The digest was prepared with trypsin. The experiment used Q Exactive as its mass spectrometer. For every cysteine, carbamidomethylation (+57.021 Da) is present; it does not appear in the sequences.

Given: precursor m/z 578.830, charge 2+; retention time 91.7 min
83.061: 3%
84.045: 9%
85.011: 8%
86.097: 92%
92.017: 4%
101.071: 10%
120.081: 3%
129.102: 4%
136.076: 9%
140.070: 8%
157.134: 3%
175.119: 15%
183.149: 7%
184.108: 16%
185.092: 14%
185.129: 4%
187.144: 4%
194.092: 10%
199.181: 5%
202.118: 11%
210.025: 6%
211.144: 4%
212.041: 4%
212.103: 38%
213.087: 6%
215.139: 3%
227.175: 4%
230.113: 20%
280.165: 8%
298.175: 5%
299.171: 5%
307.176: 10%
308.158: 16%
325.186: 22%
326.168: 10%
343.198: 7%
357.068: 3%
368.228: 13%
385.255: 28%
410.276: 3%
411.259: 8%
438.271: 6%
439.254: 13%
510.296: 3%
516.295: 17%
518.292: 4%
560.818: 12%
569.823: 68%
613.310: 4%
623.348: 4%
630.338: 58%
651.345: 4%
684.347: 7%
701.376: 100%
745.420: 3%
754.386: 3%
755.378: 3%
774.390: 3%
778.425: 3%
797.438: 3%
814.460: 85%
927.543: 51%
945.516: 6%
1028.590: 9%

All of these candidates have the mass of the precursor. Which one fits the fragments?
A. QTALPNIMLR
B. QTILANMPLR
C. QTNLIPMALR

It's B: QTILANMPLR. b and y ions matched: 4 for A, 10 for B and 4 for C.

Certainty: very strong, 99%
Peak labels: y1 +R 175.119 | y3 +PL 385.255 | y4 +M 516.295 | y5 +N 630.338 | y6 +A 701.376 | y7 +L 814.460 | y8 +I 927.543 | y9 +T 1028.590 | b2 +QT 230.113 | b3 +I 343.198 | y3-NH3 368.228 | y5-NH3 613.310 | y6-NH3 684.347 | y7-NH3 797.438 | b2-H2O 212.103 | b2-NH3 213.087 | b3-H2O 325.186 | b3-NH3 326.168 | b4-H2O 438.271 | b4-NH3 439.254 | b5-NH3 510.296 | b6-H2O 623.348 | b7-H2O 754.386 | b7-NH3 755.378 | a1 101.071 | a2 202.118 | parent-H2O(2+) 569.823 | internal LA-CO 157.134 | internal PL-CO 183.149 | internal LA 185.129 | internal TI-CO 187.144 | internal IL-CO 199.181 | internal PL 211.144 | internal TI 215.139 | internal IL 227.175 | internal LAN 299.171 | immonium Q-NH3 84.045 | immonium L/I 86.097